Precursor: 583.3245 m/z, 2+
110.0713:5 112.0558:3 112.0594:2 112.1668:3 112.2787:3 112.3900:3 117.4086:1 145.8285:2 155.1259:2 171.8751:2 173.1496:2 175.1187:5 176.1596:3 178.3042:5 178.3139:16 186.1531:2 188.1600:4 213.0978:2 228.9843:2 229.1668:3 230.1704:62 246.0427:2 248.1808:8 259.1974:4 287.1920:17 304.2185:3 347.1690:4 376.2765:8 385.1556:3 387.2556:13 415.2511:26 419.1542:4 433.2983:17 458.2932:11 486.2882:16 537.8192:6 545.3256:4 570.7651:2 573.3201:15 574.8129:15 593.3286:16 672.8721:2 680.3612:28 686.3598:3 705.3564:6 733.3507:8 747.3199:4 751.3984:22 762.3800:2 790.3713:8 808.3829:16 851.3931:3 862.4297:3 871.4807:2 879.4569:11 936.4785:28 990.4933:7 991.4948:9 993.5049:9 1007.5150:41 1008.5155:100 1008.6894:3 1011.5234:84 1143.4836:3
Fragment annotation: [(230.17, "cleaved tag"), (259.20, "a1"), (287.19, "b1"), (376.28, "y1"), (387.26, "a2"), (415.25, "b2"), (433.30, "y2"), (458.29, "a3"), (486.29, "b3"), (545.33, "a4"), (573.32, "b4"), (574.81, "prec-NH3++"), (593.33, "y3"), (680.36, "y4"), (705.36, "a5"), (733.35, "b5"), (751.40, "y5"), (762.38, "a6"), (790.37, "b6"), (862.43, "y6-NH3"), (879.46, "y6")]
Proposed peptide: [TMT6plex]-GQASC[Carbamidomethyl]GK[TMT6plex]
Reliability: confident, 99%
Alternative assignments: none in contention
Precursor error: +1.5 ppm
Observed mass: 1164.634 Da

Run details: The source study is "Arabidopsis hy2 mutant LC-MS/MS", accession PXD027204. The sample was taken from Arabidopsis thaliana. Sample conditions: strain: Col-4; material: seedlings; genotype: wild type; medium: half-strength Murashige and Skoog, 1% sucrose, agar; fraction: 5. Proteins were cut into peptides with trypsin. How were the spectra acquired? On Orbitrap Fusion Lumos, using HCD.